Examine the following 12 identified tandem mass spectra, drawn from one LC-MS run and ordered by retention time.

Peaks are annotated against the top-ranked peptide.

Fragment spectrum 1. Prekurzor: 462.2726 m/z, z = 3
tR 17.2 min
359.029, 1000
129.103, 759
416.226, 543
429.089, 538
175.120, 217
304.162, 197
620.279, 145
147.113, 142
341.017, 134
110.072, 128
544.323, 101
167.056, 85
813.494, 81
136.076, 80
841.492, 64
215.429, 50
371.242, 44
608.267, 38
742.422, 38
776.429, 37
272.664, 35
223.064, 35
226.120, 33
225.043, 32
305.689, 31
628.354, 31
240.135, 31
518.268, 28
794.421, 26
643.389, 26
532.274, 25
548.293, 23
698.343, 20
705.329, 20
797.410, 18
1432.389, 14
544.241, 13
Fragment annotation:
- y1 +R, 175.120
- y4 +PSG, 416.226
- y5 +K, 544.323
- y5 2+, 272.664
- y6 +V, 643.389
- b3 +RLT, 371.242
- b6 +KEN, 742.422
- b7 +V, 841.492
- b5-H2O 2+, 305.689
- a7, 813.494
Match: RLTKENVKPSGR - probable, 90%
Theoretical neutral mass: 1383.7946 Da; Precursor error: +1.0 ppm

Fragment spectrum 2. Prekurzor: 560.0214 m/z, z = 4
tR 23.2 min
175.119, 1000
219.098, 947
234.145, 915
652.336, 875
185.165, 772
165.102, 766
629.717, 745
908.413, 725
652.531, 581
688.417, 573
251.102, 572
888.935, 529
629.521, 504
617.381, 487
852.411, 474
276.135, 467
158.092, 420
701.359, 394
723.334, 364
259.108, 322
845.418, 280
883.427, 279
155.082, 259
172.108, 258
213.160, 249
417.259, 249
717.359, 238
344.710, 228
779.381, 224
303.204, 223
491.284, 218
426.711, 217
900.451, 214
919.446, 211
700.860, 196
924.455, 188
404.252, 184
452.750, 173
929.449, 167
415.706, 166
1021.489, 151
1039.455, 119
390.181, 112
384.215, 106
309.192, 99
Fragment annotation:
- y1 +R, 175.119
- y3 +KN, 417.259
- y5 +SL, 617.381
- y5 2+, 309.192
- y6 +A, 688.417
- y6 2+, 344.710
- y8 2+ +SE, 452.750
- y16 2+, 845.418
- y17 2+ +S, 888.935
- y18 2+ +A, 924.455
- b2 +FQ, 276.135
- b3 +N, 390.181
- y1-NH3, 158.092
- b2-NH3, 259.108
Match: FQNASASRNEGGNSEASLKNR - probable, 90%
Theoretical neutral mass: 2236.0581 Da; Precursor error: -0.7 ppm; Protein match: MAX gene-associated protein (Mga, A2AWL7); Taxon: Mus musculus

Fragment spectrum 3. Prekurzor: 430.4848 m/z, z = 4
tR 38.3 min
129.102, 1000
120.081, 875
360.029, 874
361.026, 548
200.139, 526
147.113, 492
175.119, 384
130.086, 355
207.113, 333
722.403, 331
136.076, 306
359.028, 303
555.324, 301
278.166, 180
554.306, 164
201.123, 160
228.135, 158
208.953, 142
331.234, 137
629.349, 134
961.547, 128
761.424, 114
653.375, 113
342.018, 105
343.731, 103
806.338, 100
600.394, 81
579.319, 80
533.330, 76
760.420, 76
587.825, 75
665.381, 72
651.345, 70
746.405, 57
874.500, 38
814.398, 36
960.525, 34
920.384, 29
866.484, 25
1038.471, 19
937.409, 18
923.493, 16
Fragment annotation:
- y1 +K, 147.113
- y3 +AI, 331.234
- y6 2+ +NKI, 343.731
- y11 2+, 629.349
- y13 2+ +SF, 746.405
- b2 +NI, 228.135
- y1-H2O, 129.102
- y1-NH3, 130.086
- a2, 200.139
- immonium F, 120.081
Match: NISFGRDQDNKIAIK - probable, 90%
Theoretical neutral mass: 1717.9111 Da; Precursor error: -0.6 ppm

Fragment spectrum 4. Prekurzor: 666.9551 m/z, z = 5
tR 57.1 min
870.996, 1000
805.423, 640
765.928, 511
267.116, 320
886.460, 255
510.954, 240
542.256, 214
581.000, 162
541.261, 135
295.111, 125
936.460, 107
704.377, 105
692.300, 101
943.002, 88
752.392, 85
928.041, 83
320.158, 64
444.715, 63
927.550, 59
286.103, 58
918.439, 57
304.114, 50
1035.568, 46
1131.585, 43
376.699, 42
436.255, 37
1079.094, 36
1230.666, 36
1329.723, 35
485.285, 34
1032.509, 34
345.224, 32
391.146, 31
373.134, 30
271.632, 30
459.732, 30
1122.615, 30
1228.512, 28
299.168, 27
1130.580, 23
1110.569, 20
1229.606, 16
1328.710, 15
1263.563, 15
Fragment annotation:
- y13 2+, 765.928
- y13 3+, 510.954
- y15 2+ +PL, 870.996
- y15 3+, 581.000
- y18 2+ +SEI, 1035.568
- y19 2+ +S, 1079.094
- y20 2+ +S, 1122.615
- b5, 542.256
- b7 +PL, 752.392
- int. SSE-H2O, 286.103
- int. SSE, 304.114
- int. SSSE, 391.146
- int. PQPL, 436.255
Match: QSTPQPLFSTSSSEIPLPESLHTKPNVRPR - probable, 90%
Theoretical neutral mass: 3329.7368 Da; Precursor error: +0.7 ppm; Protein match: Mediator of DNA damage checkpoint protein 1 (Mdc1, Q5PSV9); Taxon: Mus musculus

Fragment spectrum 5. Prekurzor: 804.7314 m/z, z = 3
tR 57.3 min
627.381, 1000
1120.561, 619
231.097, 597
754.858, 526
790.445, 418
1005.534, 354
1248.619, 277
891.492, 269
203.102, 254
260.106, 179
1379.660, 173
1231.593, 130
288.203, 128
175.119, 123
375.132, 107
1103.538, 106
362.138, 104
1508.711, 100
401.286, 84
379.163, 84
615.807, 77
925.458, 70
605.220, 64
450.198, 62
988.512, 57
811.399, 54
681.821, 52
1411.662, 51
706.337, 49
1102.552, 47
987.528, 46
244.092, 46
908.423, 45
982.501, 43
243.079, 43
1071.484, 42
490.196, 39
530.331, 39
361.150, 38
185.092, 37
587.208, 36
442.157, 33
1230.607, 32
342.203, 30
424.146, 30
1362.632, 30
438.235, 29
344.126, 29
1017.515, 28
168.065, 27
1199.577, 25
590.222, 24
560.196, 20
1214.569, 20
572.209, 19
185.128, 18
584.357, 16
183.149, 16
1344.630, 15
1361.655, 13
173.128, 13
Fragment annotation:
- y1 +R, 175.119
- y8, 908.423
- y9 +Y, 1071.484
- y10 +K, 1199.577
- y12 +PD, 1411.662
- y12 2+, 706.337
- y13 +P, 1508.711
- y13 2+, 754.858
- y14 2+ +L, 811.399
- y16 2+ +EV, 925.458
- y18 2+ +AI, 1017.515
- b3 +YSQ, 379.163
- b4 +A, 450.198
- b3-H2O, 361.150
- b3-NH3, 362.138
Match: YSQAIEVLPPDKYGQNESFAR - secure, 99%
Theoretical neutral mass: 2411.1757 Da; Precursor error: -1.4 ppm; Protein match: Dual specificity protein kinase TTK (Ttk, P35761); Taxon: Mus musculus
Further peaks fit a co-eluting peptide: TEMQDNTYPEILR (2+, m/z 805.38): b2 231.097, y2 288.203, y3 401.286, b4 490.196, y4 530.331, b5 605.220, y5 627.381, y6 790.445, y7 891.492, y8 1005.534, y9 1120.561, y10 1248.619, y11 1379.660

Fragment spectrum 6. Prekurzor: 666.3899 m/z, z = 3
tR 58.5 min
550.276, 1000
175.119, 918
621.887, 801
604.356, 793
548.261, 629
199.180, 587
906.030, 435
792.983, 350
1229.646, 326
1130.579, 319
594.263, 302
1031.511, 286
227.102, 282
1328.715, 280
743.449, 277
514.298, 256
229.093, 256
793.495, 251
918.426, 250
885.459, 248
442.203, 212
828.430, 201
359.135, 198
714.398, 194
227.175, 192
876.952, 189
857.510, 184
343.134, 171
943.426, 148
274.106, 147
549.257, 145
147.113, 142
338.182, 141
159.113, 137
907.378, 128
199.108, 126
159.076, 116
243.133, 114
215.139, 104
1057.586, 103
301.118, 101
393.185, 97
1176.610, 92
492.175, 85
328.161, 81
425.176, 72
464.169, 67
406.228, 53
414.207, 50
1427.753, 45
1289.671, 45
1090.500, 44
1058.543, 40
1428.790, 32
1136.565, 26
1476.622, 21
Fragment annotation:
- y1 +R, 175.119
- y11 2+, 621.887
- y13 2+ +KD, 743.449
- y14 2+ +V, 792.983
- y15 2+ +E, 857.510
- y16 2+ +P, 906.030
- y16 3+, 604.356
- a2, 159.113
Match: VSPEVKDVRPYIVGAIVR - probable, 90%
Theoretical neutral mass: 1996.1469 Da; Precursor error: +0.5 ppm; Protein match: Leucine-rich repeat-containing protein 47 (Lrrc47, Q505F5); Taxon: Mus musculus

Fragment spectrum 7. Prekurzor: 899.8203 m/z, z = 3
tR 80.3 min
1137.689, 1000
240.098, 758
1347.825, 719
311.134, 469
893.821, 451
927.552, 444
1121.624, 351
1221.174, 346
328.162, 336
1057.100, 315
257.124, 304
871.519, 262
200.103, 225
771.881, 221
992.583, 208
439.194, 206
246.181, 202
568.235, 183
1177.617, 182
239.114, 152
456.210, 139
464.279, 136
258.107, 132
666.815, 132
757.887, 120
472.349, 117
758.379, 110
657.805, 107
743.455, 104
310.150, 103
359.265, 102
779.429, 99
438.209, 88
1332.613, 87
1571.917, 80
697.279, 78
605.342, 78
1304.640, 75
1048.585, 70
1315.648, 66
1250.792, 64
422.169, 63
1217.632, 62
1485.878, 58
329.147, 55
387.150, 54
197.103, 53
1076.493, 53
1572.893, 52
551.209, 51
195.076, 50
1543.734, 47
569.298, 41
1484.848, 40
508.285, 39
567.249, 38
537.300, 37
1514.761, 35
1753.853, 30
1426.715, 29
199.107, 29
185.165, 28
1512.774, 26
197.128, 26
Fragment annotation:
- y2 +VK, 246.181
- y3 +L, 359.265
- y4 +L, 472.349
- y9, 927.552
- y9 2+, 464.279
- y11 +PL, 1137.689
- y13 +PI, 1347.825
- y15 +SH, 1571.917
- y17 2+ +GI, 871.519
- y19 2+ +EL, 992.583
- y20 2+ +E, 1057.100
- y21 2+ +E, 1121.624
- y23 2+ +AQ, 1221.174
- b2 +QQ, 257.124
- b3 +A, 328.162
- y20-NH3 2+, 1048.585
- b2-H2O, 239.114
- b2-NH3, 240.098
- b3-H2O, 310.150
- b3-NH3, 311.134
- b4-H2O, 438.209
- b4-NH3, 439.194
- b5-H2O, 567.249
- b5-NH3, 568.235
- b6-NH3, 697.279
- b12-H2O, 1332.613
- b12-H2O 2+, 666.815
- b14-NH3, 1543.734
- b14-H2O 2+, 771.881
- b23-H2O 2+, 1217.632
- precursor-H2O 3+, 893.821
- int. QA, 200.103
- int. QE, 258.107
- int. AQE, 329.147
- int. QEE, 387.150
- int. PSAAE, 456.210
- int. PLPSAA, 537.300
- int. PSAAEL, 569.298
Match: QQAQEEELGISHPIPLPSAAELLVK - secure, 99%
Theoretical neutral mass: 2696.4385 Da; Precursor error: +0.2 ppm

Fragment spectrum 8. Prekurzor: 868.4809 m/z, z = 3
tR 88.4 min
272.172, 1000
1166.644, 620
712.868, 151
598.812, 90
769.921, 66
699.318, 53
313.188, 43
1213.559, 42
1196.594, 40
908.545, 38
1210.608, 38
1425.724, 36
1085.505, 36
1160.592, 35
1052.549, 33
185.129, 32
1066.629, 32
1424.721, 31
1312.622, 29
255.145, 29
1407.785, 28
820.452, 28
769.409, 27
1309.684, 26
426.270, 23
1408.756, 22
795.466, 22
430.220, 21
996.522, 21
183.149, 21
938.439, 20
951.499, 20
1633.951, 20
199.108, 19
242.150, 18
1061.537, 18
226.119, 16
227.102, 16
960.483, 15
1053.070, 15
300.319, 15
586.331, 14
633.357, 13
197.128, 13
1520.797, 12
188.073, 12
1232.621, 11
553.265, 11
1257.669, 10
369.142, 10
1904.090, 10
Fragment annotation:
- y2 +PR, 272.172
- y10, 1066.629
- b3 +WSR, 430.220
- b6 +PGD, 699.318
- b10, 1196.594
- b10 2+, 598.812
- b11 +I, 1309.684
- b12 +D, 1424.721
- b12 2+, 712.868
- b13 2+ +I, 769.409
- b21 2+, 1166.644
- y2-NH3, 255.145
- b13-NH3, 1520.797
- b12 M+1, 1425.724
Match: WSRPGDRILDIDIPLSVGILDPR - probable, 90%
Theoretical neutral mass: 2602.4231 Da; Precursor error: -0.9 ppm; Protein match: Transcription factor CP2-like protein 1 (Tfcp2l1, Q3UNW5); Taxon: Mus musculus

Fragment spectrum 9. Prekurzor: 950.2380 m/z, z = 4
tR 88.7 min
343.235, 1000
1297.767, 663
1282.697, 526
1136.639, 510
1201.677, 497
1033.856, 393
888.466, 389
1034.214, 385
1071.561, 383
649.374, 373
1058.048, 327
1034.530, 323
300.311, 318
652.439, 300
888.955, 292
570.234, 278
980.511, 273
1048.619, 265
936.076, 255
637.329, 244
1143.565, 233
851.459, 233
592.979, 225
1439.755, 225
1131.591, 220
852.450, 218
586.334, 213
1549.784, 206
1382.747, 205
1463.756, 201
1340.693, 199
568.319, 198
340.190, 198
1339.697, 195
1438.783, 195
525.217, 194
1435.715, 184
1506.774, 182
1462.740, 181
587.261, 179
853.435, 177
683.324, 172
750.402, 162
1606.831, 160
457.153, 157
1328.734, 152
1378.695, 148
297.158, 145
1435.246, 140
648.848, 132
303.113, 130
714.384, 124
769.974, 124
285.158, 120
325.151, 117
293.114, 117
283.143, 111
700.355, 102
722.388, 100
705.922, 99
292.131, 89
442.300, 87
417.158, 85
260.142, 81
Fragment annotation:
- y3 +PVK, 343.235
- y4 +V, 442.300
- y6 +PL, 652.439
- y12, 1297.767
- y12 2+, 649.374
- y13 2+ +L, 705.922
- y14 2+ +K, 769.974
- y21 2+, 1136.639
- y23 2+ +YE, 1282.697
- y25 2+ +SL, 1382.747
- y27 2+ +GC, 1462.740
- y29 2+ +SS, 1549.784
- b3 +NMG, 303.113
- b4 +N, 417.158
- b6 +GL, 587.261
- b7 +L, 700.355
- b5-NH3, 457.153
- b6-NH3, 570.234
- b7-NH3, 683.324
- int. NGL, 285.158
Match: NMGNGLLSSGCSLYESSDLSLMKLPHSNPLPLVPVK - probable, 90%
Theoretical neutral mass: 3796.9202 Da; Precursor error: +0.7 ppm; Protein match: PR domain zinc finger protein 1 (Prdm1, Q60636); Taxon: Mus musculus
Further peaks fit a co-eluting peptide: MKDYDELLKYYELYETIGTGGFAK (3+, m/z 949.80): b2 260.142, y7 637.329, y9 851.459, y10 980.511, y11 1143.565

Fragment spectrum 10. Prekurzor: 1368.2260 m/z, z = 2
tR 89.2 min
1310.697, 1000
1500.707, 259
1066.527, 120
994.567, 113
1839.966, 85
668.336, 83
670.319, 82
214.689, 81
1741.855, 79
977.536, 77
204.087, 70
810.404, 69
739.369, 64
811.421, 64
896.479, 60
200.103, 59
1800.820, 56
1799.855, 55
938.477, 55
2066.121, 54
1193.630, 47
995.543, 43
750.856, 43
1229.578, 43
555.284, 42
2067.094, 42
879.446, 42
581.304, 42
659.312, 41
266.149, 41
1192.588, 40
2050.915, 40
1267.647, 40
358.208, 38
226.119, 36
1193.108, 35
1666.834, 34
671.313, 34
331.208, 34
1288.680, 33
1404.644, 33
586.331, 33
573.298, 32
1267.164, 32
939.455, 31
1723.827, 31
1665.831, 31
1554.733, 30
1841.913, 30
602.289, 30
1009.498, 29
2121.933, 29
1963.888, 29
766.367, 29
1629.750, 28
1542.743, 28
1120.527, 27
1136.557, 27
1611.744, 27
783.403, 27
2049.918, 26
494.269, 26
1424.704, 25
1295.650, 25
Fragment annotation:
- y10, 994.567
- y18, 1839.966
- y20 +LL, 2066.121
- y25 2+, 1310.697
- b5, 555.284
- b6 +D, 670.319
- b7 +L, 783.403
- b8 +L, 896.479
- b11 +PTV, 1193.630
- b16, 1741.855
- y10-NH3, 977.536
- b7-NH3, 766.367
- b8-NH3, 879.446
Match: DSPVRDLLPTVSSWSTPPPSSLAGLR - probable, 90%
Theoretical neutral mass: 2734.4290 Da; Precursor error: +3.1 ppm; Protein match: Proline/serine-rich coiled-coil protein 1 (Psrc1, Q9D0P7); Taxon: Mus musculus

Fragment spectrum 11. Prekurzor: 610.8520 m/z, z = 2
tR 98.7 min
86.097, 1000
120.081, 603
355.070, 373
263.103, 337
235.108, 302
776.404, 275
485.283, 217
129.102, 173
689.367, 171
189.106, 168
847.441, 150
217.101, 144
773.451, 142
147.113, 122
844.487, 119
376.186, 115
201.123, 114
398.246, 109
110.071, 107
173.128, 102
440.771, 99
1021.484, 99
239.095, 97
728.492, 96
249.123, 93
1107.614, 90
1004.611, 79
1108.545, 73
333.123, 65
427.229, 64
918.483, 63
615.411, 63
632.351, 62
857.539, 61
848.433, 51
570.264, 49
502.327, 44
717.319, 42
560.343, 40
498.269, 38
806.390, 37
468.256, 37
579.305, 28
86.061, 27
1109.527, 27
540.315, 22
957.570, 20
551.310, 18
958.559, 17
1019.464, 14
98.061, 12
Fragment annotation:
- y1 +K, 147.113
- y4 +ELL, 502.327
- y5 +L, 615.411
- y6 +L, 728.492
- y7 +E, 857.539
- y8 +F, 1004.611
- y9 +C, 1107.614
- b2 +IC, 217.101
- b7, 848.433
- y1-H2O, 129.102
- a2, 189.106
- immonium L/I, 86.097
- immonium F, 120.081
Match: ICFELLELLK - secure, 99%
Theoretical neutral mass: 1219.6886 Da; Precursor error: +0.7 ppm; Protein match: Splicing factor 3B subunit 1 (Sf3b1, Q99NB9); Taxon: Mus musculus

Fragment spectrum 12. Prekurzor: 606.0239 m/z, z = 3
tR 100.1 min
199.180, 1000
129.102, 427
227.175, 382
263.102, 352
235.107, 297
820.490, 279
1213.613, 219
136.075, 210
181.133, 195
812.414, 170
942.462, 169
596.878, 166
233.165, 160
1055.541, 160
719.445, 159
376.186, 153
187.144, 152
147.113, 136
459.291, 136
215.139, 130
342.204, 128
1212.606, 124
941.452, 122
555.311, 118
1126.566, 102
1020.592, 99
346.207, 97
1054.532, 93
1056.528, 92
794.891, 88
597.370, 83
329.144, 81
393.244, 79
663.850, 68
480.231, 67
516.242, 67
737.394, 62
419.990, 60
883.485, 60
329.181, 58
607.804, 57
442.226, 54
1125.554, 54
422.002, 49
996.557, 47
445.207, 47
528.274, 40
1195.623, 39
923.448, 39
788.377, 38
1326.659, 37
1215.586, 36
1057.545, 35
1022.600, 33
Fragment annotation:
- y1 +K, 147.113
- y3 +QA, 346.207
- y4 +L, 459.291
- y6 +LF, 719.445
- y7 +T, 820.490
- b2 +LL, 227.175
- b5 +AEQ, 555.311
- b8 +LQS, 883.485
- y1-H2O, 129.102
- y3-NH3, 329.181
- a2, 199.180
- int. AEQ, 329.144
- int. LAEQ, 442.226
Match: LLAEQLQSLTLFLQAK - secure, 99%
Theoretical neutral mass: 1815.0506 Da; Precursor error: -0.4 ppm; Protein match: Sperm-associated antigen 5 (Spag5, Q7TME2); Taxon: Mus musculus
Further peaks fit a co-eluting peptide: IIDFLSALEGFKVMCK (3+, m/z 605.32): b3 342.204, y4 480.231, y7 812.414, y8 941.452, y9 1054.532, y11 1212.606

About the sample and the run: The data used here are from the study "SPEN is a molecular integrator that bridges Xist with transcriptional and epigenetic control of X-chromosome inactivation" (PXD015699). The sample derives from Mus musculus. The study asks how the Xist-binding protein SPEN mediates gene silencing during X-chromosome loss of activity in mouse embryos and embryonic stem cells. Proteomics after GFP-trap pull-down from nuclear extracts was used to identify protein partners of SPEN's SPOC domain. Nuclear extracts from 50 million cells, sonication and Benzonase digestion, overnight GFP-trap magnetic agarose immunoprecipitation, five washes. Sample conditions: material: nuclear extract; extract: GFP-trap immunoprecipitate. The proteins were cleaved with trypsin. Acquired on Q Exactive HF-X with HCD.